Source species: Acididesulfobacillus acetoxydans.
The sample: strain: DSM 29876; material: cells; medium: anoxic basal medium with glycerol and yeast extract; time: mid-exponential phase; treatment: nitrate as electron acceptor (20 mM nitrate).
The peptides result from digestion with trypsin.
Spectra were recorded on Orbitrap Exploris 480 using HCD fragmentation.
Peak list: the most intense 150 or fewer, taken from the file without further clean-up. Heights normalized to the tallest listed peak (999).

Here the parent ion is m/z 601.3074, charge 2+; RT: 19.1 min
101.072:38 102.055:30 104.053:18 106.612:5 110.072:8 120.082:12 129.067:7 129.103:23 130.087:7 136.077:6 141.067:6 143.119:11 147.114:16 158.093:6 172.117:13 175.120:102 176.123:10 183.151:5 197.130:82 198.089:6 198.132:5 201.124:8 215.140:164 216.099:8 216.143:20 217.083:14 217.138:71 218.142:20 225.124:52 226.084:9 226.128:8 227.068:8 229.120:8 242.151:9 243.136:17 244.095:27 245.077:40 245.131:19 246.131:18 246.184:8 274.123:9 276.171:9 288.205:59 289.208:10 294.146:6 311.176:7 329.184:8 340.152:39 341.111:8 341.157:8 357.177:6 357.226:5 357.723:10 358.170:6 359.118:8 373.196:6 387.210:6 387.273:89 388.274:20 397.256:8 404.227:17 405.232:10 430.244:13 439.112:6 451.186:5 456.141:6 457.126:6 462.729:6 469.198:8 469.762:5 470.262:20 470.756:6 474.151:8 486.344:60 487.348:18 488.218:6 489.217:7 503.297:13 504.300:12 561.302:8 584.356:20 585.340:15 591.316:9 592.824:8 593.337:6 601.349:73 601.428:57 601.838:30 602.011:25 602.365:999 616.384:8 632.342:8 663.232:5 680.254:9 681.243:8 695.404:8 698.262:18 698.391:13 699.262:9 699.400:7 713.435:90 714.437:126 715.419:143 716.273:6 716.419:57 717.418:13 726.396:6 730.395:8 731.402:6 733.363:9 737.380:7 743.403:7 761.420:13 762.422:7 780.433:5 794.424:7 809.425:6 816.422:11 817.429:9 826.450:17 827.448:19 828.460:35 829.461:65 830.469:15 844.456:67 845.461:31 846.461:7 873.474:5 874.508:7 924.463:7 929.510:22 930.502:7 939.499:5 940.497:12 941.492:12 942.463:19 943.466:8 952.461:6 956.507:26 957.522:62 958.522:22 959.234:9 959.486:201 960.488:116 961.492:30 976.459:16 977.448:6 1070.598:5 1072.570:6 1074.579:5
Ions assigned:
- 175.12: y1 +R
- 288.21: y2 +I
- 387.27: y3 +V
- 486.34: y4 +V
- 715.42: y6 +ND
- 844.46: y7 +E
- 959.49: y8 +D
- 1072.57: y9 +L
- 243.14: b2 +EL
- 716.27: b6
- 158.09: y1-NH3
- 698.39: y6-NH3
- 826.45: y7-H2O
- 942.46: y8-NH3
- 225.12: b2-H2O
- 340.15: b3-H2O
- 469.20: b4-H2O
- 698.26: b6-H2O
- 102.06: a1
- 215.14: a2
- 201.12: internal LD-CO
- 216.10: internal EN-CO
- 217.08: internal DE-CO
- 226.08: internal EN-H2O
- 227.07: internal DE-H2O
- 229.12: internal LD
- 244.10: internal EN
- 245.08: internal DE
- 474.15: internal DEND
- 176.12: y1+i
- 216.14: a2+i
- 226.13: b2-H2O+i
- 289.21: y2+i
- 341.16: b3-H2O+i
- 388.27: y3+i
- 487.35: y4+i
- 699.26: b6-H2O+i
- 699.40: y6-NH3+i
- 716.42: y6+i
- 717.42: y6+2i
- 845.46: y7+i
- 846.46: y7+2i
- 943.47: y8-NH3+i
- 960.49: y8+i
- 961.49: y8+2i
Best match: ELDENDVVIR, probability 99%
Mods: none | Precursor mass error: +1.3 ppm | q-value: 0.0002 | From protein: Isoprenyl transferase (DEACI_1765, A0A8S0X6I5) | Precursor neutral mass: 1200.600 Da | Order not shown by the fragments: N5-D6
Another precursor seems to contribute: MLQDPIVTQR (2+, m/z 600.83): b3 373.20, y3 404.23, b4 488.22, y4 503.30, y5 616.38, y6 713.44, y7 828.46